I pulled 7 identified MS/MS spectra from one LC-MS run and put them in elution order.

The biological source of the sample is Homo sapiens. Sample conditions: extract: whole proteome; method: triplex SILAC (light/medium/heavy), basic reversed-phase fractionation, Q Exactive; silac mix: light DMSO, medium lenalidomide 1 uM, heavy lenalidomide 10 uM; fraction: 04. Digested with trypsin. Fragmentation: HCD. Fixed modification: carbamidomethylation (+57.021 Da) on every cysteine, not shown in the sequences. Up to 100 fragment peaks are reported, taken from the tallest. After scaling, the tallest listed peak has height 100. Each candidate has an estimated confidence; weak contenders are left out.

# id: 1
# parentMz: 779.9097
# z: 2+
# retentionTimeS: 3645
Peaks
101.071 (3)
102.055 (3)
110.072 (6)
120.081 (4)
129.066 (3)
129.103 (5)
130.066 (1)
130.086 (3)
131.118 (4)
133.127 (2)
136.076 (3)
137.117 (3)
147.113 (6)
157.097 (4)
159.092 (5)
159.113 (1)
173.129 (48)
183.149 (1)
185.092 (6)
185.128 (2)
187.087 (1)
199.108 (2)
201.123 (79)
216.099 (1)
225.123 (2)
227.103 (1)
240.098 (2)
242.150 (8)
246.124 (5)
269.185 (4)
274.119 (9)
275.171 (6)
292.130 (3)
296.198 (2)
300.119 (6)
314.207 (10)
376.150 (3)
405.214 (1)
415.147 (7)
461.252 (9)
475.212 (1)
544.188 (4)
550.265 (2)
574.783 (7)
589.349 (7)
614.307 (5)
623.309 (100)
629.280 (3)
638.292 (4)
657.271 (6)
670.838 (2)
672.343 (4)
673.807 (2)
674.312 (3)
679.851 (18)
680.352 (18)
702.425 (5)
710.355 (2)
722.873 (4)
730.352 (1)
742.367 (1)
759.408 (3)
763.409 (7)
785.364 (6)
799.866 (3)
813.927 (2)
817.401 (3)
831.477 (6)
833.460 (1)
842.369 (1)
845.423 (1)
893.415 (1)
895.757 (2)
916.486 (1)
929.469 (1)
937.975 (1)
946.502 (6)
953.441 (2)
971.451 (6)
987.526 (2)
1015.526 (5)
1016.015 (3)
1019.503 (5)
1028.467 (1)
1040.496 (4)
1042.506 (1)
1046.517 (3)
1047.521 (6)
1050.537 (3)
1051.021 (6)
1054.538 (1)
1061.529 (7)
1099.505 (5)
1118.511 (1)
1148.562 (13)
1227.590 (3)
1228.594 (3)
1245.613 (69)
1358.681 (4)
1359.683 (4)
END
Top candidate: SLLPSDDELKWGAK (confidence 99%)
Chemical formula: C70H111N17O23; Mass error: +0.6 ppm; Explained intensity: 72%; Precursor neutral mass: 1557.805 Da
Annotation:
int. GA-CO 101.071
imm E 102.055
int. GA 129.066
y1-H2O 129.103
y1-NH3 130.086
y1 147.113
int. PS-CO 157.097
imm W 159.092
a2 173.129
int. PS 185.092
b2 201.123
y3 275.171
b3-H2O 296.198
int. PSD 300.119
b3 314.207
int. PSDD 415.147
y4 461.252
int. PSDDE 544.188
y10++ 574.783
y5 589.349
y11-H2O++ 614.307
y11++ 623.309
int. PSDDEL 657.271
y12-H2O++ 670.838
y12++ 679.851
y12++ isotope 680.352
y6 702.425
y7 831.477
y8-NH3 929.469
y8 946.502
y9 1061.529
y10 1148.562
y11-H2O 1227.590
y11-NH3 1228.594
y11 1245.613
y12 1358.681
y12 isotope 1359.683

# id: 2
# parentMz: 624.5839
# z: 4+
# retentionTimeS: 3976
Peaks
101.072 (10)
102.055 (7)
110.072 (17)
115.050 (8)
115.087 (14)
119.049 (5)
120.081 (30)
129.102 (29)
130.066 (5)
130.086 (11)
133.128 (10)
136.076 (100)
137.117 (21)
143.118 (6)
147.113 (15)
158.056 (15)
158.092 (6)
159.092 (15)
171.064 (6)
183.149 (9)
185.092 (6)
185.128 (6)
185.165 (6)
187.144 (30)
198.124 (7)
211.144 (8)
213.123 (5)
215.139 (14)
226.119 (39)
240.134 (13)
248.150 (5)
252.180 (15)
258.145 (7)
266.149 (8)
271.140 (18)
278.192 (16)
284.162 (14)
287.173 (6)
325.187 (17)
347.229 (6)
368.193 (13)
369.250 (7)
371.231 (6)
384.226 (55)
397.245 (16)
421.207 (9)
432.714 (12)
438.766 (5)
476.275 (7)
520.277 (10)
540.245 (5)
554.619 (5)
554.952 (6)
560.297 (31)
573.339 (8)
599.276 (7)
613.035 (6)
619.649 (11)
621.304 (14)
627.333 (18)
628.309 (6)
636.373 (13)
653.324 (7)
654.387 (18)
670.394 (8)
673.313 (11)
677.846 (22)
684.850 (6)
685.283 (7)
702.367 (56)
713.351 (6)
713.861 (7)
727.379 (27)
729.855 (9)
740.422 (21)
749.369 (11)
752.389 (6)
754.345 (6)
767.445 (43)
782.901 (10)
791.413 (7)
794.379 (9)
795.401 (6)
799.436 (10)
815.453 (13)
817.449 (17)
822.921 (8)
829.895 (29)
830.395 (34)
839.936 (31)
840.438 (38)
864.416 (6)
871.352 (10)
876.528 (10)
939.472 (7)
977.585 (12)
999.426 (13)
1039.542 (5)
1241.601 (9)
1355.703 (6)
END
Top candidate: EKPSVLYPQVLSDSHLPEESLK (confidence 99%)
Chemical formula: C112H179N27O37; Mass error: +4.4 ppm; Explained intensity: 43%; Precursor neutral mass: 2494.306 Da
Annotation:
imm Q 101.072
a1 102.055
imm H 110.072
y1-H2O 129.102
y1-NH3 130.086
imm Y 136.076
y1 147.113
b2-H2O 240.134
b2 258.145
int. PSV-H2O 266.149
int. PSV 284.162
int. PQV 325.187
y3 347.229
int. PSVL 397.245
y4 476.275
y9++ 520.277
y15+++ 560.297
y11++ 621.304
b6-H2O 636.373
b6 654.387
y12++ 677.846
y6 702.367
y13++ 727.379
y14-NH3++ 782.901
y14++ 791.413
b7-H2O 799.436
y7 815.453
b7 817.449
y15++ 839.936
y15++ isotope 840.438
y9 1039.542
y11 1241.601

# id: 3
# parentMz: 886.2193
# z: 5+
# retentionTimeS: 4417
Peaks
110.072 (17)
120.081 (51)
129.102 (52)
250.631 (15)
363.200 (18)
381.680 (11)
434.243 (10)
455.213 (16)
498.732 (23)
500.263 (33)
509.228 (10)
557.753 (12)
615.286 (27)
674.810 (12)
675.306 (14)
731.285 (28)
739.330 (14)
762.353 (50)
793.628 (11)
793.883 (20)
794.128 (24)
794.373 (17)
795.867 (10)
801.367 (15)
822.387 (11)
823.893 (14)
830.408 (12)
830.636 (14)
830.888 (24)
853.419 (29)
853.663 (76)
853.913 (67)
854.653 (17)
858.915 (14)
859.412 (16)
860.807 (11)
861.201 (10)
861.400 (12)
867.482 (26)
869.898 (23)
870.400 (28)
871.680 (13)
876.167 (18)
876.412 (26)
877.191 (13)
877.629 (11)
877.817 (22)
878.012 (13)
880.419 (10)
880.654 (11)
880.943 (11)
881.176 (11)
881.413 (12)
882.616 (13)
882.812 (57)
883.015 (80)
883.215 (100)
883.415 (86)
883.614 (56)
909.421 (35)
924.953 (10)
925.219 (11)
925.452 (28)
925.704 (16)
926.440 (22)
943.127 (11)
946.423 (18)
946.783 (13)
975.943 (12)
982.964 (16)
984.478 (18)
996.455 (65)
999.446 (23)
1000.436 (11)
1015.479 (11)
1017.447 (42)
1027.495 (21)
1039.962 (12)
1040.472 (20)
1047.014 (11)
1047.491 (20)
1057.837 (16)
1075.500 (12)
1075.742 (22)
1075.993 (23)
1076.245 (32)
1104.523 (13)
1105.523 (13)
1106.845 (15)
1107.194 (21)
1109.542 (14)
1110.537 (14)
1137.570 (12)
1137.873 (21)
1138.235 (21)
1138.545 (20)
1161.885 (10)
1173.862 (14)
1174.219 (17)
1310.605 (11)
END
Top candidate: KDEENDSKAPPHELTEEEKQQILHSEEFLSFFDHSTR (confidence 99%)
Chemical formula: C192H288N52O69; Mass error: -0.6 ppm; Explained intensity: 50%; Precursor neutral mass: 4426.060 Da
Annotation:
imm H 110.072
imm F 120.081
y4++ 250.631
y3 363.200
y6++ 381.680
y7++ 455.213
y8++ 498.732
y4 500.263
b9++ 509.228
b10++ 557.753
y5 615.286
b12++ 674.810
b12++ isotope 675.306
b6 731.285
b13++ 739.330
y6 762.353
b14++ 795.867
y13++ 801.367
b22+++ 859.412
y14++ 869.898
y14++ isotope 870.400
precursor-H2O^5 882.616
precursor-NH3^5 882.812
precursor-NH3^5 isotope 883.015
precursor-NH3^5 2nd isotope 883.215
precursor-NH3^5 3rd isotope 883.415
y7 909.421
y15++ 926.440
b8 946.423
y16++ 982.964
y8 996.455
b9-H2O 999.446
b9-NH3 1000.436
b9 1017.447
b18++ 1039.962
b18++ isotope 1040.472
y17++ 1047.014
b27+++ 1057.837
b28+++ 1106.845
y9 1109.542
y9 isotope 1110.537
y28+++ 1137.570

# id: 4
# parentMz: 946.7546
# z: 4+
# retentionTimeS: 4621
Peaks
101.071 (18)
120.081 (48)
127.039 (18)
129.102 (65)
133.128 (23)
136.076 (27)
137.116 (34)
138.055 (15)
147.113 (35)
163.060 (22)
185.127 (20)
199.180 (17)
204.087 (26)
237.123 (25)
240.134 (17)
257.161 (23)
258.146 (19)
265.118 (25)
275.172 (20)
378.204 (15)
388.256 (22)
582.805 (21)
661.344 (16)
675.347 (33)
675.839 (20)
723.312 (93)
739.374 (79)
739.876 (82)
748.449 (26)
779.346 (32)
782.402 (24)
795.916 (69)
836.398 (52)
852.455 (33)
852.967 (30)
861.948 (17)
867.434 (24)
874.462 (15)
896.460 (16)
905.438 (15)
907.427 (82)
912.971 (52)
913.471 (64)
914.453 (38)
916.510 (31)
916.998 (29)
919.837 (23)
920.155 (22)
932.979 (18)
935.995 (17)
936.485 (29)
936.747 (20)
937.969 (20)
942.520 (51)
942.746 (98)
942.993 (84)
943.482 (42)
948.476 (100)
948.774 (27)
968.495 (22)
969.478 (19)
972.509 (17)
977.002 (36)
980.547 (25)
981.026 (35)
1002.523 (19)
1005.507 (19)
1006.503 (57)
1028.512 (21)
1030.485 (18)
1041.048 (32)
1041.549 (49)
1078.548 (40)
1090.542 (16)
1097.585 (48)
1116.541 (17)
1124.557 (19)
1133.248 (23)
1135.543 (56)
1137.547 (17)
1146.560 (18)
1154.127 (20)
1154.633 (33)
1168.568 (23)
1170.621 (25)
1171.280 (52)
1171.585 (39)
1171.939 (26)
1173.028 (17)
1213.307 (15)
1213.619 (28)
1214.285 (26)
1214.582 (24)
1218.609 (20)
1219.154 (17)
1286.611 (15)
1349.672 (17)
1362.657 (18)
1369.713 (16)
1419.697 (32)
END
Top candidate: IIDRIHGTEEGQQILKQPVSERLDFVCSFLQK (confidence 90%)
Chemical formula: C167H271N47O51S; Mass error: +3.0 ppm; Explained intensity: 35%; Precursor neutral mass: 3782.989 Da
Annotation:
imm Q 101.071
imm F 120.081
y1-H2O 129.102
y1 147.113
a2 199.180
y2-H2O 257.161
y2-NH3 258.146
y2 275.172
y3 388.256
b10++ 582.805
b12++ 675.347
b13++ 739.374
b13++ isotope 739.876
b6 748.449
b14++ 795.916
b15++ 852.455
y15++ 912.971
y15++ isotope 913.471
b16++ 916.510
y16-NH3++ 968.495
y16++ 977.002
b17++ 980.547
y8 1028.512
y17++ 1041.048
y17++ isotope 1041.549
y18++ 1097.585
y19++ 1154.127
y19++ isotope 1154.633
b30+++ 1170.621
b31+++ 1213.307
b12 1349.672

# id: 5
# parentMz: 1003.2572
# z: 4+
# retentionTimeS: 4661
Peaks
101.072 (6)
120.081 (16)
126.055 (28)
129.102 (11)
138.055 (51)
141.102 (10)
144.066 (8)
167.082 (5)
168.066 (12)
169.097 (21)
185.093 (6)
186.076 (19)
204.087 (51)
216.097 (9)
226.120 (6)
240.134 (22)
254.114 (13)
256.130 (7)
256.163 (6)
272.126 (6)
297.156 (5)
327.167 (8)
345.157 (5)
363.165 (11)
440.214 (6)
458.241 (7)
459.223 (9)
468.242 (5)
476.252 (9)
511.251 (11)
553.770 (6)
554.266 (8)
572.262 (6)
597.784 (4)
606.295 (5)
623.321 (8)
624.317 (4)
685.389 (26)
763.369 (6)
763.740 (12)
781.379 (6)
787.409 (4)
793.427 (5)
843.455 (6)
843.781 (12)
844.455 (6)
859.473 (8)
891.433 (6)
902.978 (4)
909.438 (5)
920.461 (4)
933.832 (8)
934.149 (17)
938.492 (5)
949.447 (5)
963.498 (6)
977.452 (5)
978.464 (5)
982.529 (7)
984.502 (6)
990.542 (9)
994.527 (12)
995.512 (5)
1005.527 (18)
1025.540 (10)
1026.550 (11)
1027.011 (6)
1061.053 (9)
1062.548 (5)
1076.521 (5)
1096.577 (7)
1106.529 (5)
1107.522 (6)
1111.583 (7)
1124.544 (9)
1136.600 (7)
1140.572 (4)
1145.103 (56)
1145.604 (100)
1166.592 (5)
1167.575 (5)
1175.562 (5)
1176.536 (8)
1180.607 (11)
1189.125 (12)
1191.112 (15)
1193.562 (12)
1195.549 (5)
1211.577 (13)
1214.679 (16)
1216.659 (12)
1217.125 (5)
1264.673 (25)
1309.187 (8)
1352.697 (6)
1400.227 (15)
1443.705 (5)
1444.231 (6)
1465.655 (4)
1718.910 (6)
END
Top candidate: QSFLFGTQNTSPSSPAAPAASSASPMFKPIFTAPPKSEK (confidence 99%)
Chemical formula: C181H277N45O56S; Mass error: +1.6 ppm; Explained intensity: 52%; Precursor neutral mass: 4009.000 Da
Annotation:
a1 101.072
imm F 120.081
y1-H2O 129.102
b2 216.097
int. PAA 240.134
int. SPS-H2O 254.114
int. SPA 256.130
int. SPS 272.126
int. SPAA 327.167
b3-H2O 345.157
b3 363.165
int. PSSPA 440.214
b4-H2O 458.241
b4-NH3 459.223
b4 476.252
int. PSSPAA 511.251
b5-NH3 606.295
b5 623.321
y6 685.389
b7-H2O 763.369
y22+++ 763.740
b7 781.379
y23+++ 787.409
y25+++ 843.455
y15++ 859.473
b8-H2O 891.433
y16++ 902.978
b8 909.438
y28+++ 933.832
y17++ 938.492
y19++ 1025.540
y20++ 1061.053
y21++ 1096.577
b10-H2O 1106.529
b10-NH3 1107.522
b10 1124.544
y22-NH3++ 1136.600
y22++ 1145.103
y22++ isotope 1145.604
y23++ 1180.607
b11-H2O 1193.562
b11 1211.577
y11 1214.679
y25++ 1264.673
y28++ 1400.227
b14-NH3 1465.655

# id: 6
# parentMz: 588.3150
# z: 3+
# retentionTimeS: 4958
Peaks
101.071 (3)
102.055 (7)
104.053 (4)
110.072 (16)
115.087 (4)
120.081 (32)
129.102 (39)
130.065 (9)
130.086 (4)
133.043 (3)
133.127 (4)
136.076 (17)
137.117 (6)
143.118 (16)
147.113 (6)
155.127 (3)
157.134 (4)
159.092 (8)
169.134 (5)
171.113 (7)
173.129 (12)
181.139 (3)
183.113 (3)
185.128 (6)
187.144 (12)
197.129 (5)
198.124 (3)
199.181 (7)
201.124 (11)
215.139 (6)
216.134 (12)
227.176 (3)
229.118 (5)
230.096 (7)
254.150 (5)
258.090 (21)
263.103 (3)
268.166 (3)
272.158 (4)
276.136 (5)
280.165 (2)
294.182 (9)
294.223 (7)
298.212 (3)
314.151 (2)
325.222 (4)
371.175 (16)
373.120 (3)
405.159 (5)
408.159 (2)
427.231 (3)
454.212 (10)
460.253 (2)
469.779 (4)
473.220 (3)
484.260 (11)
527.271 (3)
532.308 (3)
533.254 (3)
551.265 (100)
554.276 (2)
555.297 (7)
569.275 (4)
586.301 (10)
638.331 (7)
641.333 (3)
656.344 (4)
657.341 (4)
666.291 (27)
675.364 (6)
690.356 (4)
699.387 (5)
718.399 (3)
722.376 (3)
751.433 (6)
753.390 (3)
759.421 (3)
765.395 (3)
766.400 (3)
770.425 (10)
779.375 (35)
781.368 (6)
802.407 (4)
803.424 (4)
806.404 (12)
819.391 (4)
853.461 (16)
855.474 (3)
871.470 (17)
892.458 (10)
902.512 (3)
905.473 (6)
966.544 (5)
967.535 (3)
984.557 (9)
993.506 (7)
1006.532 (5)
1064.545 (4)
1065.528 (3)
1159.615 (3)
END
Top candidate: SKPCILATLLDPCFK (confidence 99%)
Chemical formula: C79H131N19O22S2; Mass error: +4.2 ppm; Explained intensity: 67%; Precursor neutral mass: 1761.923 Da
Annotation:
imm F 120.081
y1-H2O 129.102
y1-NH3 130.086
imm C(cam) 133.043
y1 147.113
int. LA-CO 157.134
int. LA 185.128
int. TL-CO 187.144
int. TL-H2O 197.129
b2-H2O 198.124
int. IL-CO 199.181
int. LD-CO 201.124
int. TL 215.139
b2 216.134
int. IL 227.176
int. LD 229.118
int. PC-CO 230.096
int. PC 258.090
y4++ 276.136
y2 294.182
int. ILA 298.212
int. PCI 371.175
int. DPC 373.120
int. PCF 405.159
b8-H2O++ 427.231
y3 454.212
b4 473.220
int. PCIL 484.260
y4-H2O 533.254
y4 551.265
int. PCILA 555.297
b5-NH3 569.275
b5 586.301
int. PCILAT 656.344
y5 666.291
b6 699.387
b7-NH3 753.390
y13-H2O++ 765.395
b7 770.425
y6 779.375
b8-H2O 853.461
b8 871.470
y7 892.458
b9-H2O 966.544
b9-NH3 967.535
b9 984.557
y8 993.506
y9 1064.545
y10-H2O 1159.615

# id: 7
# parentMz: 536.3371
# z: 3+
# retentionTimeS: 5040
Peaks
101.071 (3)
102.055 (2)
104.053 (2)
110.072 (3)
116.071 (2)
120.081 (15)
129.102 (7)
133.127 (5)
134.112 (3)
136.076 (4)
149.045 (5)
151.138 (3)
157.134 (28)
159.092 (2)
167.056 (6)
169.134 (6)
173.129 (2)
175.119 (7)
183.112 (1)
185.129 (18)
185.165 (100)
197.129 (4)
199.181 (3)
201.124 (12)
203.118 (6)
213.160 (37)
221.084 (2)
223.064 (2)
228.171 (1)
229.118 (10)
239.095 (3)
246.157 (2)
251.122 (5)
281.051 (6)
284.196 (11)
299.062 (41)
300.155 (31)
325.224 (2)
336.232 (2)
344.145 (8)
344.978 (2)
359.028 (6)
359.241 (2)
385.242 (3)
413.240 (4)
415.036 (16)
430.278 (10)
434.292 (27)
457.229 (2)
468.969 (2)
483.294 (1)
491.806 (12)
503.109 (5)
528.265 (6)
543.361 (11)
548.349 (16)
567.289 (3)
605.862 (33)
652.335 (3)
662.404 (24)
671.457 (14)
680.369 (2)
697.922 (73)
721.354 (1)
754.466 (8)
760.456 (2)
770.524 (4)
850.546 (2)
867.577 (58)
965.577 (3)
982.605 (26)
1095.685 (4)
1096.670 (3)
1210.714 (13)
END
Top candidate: VIAIDIDPVKIALAR (confidence 99%)
Chemical formula: C74H131N19O20; Mass error: +4.8 ppm; Explained intensity: 77%; Precursor neutral mass: 1605.989 Da
Annotation:
int. IA-CO 157.134
int. PV-CO 169.134
y1 175.119
int. IA 185.129
a2 185.165
int. PV 197.129
int. ID-CO 201.124
b2 213.160
int. VK 228.171
int. ID 229.118
y2 246.157
b3 284.196
int. AID 300.155
int. PVK 325.224
y6++ 336.232
int. DID 344.145
y3 359.241
int. IAID 413.240
y4 430.278
y8++ 434.292
int. IDID 457.229
y9-NH3++ 483.294
y9++ 491.806
y5 543.361
y10++ 548.349
y11++ 605.862
y12++ 662.404
y6 671.457
y13++ 697.922
y14++ 754.466
y7 770.524
y8-NH3 850.546
y8 867.577
y9-NH3 965.577
y9 982.605
y10 1095.685
y11 1210.714